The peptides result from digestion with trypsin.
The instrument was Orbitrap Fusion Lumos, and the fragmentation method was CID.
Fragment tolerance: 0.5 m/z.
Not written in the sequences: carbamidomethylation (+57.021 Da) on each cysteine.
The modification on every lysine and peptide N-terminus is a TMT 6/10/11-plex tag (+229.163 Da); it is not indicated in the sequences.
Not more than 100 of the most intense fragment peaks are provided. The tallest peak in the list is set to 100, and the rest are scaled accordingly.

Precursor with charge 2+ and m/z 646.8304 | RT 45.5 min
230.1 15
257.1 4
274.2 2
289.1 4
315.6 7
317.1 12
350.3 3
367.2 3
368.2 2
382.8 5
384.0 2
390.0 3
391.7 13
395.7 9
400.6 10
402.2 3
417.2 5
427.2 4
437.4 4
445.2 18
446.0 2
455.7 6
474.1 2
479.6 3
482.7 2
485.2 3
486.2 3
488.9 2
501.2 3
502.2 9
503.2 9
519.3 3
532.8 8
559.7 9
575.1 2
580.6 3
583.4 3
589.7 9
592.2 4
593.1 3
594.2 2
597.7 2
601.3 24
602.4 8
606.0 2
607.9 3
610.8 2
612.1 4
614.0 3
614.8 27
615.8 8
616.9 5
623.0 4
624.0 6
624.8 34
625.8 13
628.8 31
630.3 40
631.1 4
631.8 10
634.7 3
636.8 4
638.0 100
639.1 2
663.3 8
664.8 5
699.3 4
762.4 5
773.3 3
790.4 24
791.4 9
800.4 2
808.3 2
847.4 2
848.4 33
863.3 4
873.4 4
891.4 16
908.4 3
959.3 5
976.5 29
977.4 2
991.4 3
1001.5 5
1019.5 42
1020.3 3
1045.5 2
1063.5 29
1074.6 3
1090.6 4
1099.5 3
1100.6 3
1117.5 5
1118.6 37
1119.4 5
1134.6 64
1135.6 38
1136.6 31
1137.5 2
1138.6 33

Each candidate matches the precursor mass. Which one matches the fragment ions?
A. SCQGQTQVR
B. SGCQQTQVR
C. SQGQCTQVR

Answer: C
For the b and y ions, the match counts are 11 for A, 11 for B and 16 for C.

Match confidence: 99%
Annotation:
  638.0 parent-18^2
  1019.5 b7
  630.3 b4
  1118.6 b8
  848.4 y7
  976.5 y8
  790.4 b5
  445.2 b2
  891.4 b6
  317.1 b1
  502.2 b3
  503.2 y4
  791.4 y6
  663.3 y5
  1001.5 b7-18
  1119.4 b8+i
  417.2 a2
  631.1 b4+i
  257.1 y2-17
  289.1 a1
  427.2 b2-18
  873.4 b6-18
  1020.3 b7+i
  402.2 y3
  1100.6 b8-18
  977.4 y8+i
  274.2 y2